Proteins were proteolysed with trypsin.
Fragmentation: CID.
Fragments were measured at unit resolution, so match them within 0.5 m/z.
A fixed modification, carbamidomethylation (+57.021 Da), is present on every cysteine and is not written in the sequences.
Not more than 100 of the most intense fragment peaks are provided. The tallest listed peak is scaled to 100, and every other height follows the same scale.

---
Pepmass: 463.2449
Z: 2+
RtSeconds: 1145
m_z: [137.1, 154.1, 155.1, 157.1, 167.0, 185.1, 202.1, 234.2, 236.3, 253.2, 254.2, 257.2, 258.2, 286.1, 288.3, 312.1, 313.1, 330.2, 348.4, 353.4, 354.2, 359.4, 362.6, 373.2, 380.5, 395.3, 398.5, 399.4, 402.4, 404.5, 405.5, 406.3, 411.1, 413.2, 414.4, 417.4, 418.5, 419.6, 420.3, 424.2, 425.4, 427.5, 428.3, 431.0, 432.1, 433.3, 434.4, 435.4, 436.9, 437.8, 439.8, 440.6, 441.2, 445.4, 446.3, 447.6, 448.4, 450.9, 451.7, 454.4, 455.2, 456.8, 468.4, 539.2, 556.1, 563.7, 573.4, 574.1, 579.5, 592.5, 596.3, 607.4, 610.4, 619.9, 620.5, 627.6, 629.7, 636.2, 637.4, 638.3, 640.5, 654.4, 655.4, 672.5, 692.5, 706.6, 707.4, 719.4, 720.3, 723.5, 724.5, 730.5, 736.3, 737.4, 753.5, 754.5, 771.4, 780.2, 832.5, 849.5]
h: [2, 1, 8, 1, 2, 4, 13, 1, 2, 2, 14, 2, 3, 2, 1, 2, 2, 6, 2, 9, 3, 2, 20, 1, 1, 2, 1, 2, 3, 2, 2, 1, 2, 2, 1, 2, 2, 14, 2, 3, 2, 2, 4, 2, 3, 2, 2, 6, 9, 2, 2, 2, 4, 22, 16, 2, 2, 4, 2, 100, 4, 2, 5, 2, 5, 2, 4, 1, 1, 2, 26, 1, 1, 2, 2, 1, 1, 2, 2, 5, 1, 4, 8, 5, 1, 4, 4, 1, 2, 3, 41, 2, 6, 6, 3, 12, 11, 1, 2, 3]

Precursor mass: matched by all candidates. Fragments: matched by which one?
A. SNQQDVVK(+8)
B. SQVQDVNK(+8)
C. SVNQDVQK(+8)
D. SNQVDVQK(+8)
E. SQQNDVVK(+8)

A, sequence SNQQDVVK(+8).

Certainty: almost certain, 99%
Peak annotations:
155.1: y1
185.1: b2-NH3
202.1: b2
254.2: y2
313.1: b3-NH3
330.2: b3
353.4: y3
362.6: y6++
419.6: y7++
441.2: b4-NH3
454.4: prec-H2O++
468.4: y4
573.4: b5
596.3: y5
654.4: b6-H2O
655.4: b6-NH3
672.5: b6
724.5: y6
753.5: b7-H2O
754.5: b7-NH3
771.4: b7